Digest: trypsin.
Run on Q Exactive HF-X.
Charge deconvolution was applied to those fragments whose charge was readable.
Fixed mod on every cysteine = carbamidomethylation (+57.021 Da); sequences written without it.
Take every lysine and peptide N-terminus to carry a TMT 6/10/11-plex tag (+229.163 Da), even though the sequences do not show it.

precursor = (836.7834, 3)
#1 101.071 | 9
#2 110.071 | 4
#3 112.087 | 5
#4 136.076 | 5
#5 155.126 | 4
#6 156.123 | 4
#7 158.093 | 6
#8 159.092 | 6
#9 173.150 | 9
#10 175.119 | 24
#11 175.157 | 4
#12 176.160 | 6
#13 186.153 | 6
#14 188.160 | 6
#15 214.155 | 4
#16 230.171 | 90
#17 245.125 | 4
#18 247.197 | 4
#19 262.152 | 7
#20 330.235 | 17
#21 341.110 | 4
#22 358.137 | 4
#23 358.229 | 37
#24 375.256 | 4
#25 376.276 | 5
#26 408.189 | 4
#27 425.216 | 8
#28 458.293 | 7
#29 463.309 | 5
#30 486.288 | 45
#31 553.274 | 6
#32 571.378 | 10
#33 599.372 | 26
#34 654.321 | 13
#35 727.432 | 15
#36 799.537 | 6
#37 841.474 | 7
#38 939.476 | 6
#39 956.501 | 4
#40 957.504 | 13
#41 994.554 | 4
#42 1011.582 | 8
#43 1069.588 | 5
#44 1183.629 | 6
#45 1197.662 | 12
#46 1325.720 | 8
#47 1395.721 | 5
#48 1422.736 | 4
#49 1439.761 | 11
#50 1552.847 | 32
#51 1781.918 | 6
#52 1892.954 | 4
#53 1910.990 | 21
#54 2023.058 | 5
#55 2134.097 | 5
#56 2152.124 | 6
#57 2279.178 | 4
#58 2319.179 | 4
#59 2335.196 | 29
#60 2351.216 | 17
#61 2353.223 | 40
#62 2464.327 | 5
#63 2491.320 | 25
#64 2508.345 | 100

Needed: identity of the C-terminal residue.
Arginine (R).

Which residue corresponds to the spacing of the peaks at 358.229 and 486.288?
Between the peaks lies a gap of 128.059, matching glutamine (Q), for which the residue mass is 128.059.

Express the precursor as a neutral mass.
Result 2507.328 Da; calc: (m/z − 1.00728) × 3.

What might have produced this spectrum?
QQIQNDLNQWKTQYSR
Confidence: 99%

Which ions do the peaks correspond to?
2508.345 is prec, 230.171 is tag ion, 486.288 is b2, 358.229 is b1, 1552.847 is y10, 599.372 is b3, 175.119 is y1, 330.235 is a1, 727.432 is b4, 654.321 is y5, 1197.662 is y7, 1439.761 is y9, 571.378 is a3, 101.071 is imm(Q), 1325.720 is y8, 425.216 is y3, 1011.582 is y6, 458.293 is a2, 841.474 is b5, 262.152 is y2, 159.092 is imm(W), 553.274 is y4, 939.476 is b6-NH3, 1183.629 is b8, 158.093 is y1-NH3, 1781.918 is y12, 2134.097 is y15-NH3, 112.087 is imm(R-NH3), 1069.588 is b7, 136.076 is imm(Y), 2023.058 is y14, 1422.736 is y9-NH3, 245.125 is y2-NH3, 1892.954 is y13-NH3, 408.189 is y3-NH3, 956.501 is b6, 994.554 is y6-NH3, 358.137 is int. QND